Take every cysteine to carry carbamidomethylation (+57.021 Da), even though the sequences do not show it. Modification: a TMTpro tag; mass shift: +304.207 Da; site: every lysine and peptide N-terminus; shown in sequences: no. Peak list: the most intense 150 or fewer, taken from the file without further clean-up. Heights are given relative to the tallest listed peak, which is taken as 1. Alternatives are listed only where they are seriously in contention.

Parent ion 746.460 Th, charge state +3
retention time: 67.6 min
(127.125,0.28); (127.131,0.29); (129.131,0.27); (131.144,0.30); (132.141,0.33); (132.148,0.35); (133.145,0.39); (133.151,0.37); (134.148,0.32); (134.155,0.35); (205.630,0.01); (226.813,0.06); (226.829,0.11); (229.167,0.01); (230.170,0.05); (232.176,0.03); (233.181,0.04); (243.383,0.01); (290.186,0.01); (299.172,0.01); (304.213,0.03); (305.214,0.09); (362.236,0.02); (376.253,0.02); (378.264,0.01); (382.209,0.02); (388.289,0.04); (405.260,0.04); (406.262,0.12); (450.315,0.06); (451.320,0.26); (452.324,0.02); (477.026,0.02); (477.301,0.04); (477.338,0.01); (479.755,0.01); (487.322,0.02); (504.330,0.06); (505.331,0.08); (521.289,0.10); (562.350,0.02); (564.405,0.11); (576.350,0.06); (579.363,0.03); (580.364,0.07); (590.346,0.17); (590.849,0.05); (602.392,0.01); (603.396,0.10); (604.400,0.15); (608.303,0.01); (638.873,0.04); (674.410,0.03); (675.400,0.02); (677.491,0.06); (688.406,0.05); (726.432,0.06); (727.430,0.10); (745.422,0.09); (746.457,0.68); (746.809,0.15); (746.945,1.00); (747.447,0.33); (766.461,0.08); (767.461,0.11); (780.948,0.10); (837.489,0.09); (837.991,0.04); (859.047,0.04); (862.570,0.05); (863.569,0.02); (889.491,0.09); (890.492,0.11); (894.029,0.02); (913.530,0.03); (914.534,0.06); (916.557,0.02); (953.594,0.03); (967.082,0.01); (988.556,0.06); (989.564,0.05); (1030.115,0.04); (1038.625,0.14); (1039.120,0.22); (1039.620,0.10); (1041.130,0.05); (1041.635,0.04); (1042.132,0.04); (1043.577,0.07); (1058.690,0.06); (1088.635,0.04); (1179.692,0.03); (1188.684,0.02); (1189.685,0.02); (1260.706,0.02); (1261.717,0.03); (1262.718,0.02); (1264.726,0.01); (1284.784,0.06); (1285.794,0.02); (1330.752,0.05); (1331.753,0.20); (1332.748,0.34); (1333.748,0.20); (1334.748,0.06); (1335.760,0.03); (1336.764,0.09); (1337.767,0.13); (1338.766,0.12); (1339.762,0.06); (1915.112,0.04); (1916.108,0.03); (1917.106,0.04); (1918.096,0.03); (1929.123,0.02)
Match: TDKPQ(+0.98)PVNALLK
Probability correct: 98%
Share of listed intensity explained: 49%
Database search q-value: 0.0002
What each peak is: reporter ion (127.125), reporter ion (127.131), reporter ion (129.131), reporter ion (131.144), reporter ion (132.141), reporter ion (132.148), reporter ion (133.145), reporter ion (133.151), reporter ion (134.148), reporter ion (134.155), int NAL (299.172), intact tag (305.214), a1 (378.264), int PVNA (382.209), b1 (406.262), y1 (451.320), y1 iso1 (452.324), b3^2 (477.301), b2 (521.289), y2 (564.405), b5^2 (590.346), b5^2 iso1 (590.849), int PQ(+0.98)PVNA (608.303), b6^2 (638.873), y3 (677.491), b7^2 (688.406), prec^3 (746.457), b9^2 (780.948), b10^2 (837.489), b10^2 iso1 (837.991), y10^2 (859.047), y5 (862.570), y5 iso1 (863.569), b11^2 (894.029), y11^2 (916.557), b3 (953.594), y7 (1058.690), b5 (1179.692), y9 (1284.784), y9 iso1 (1285.794)

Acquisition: The sample was digested using trypsin. Mass spectrometer used: Orbitrap Fusion Lumos.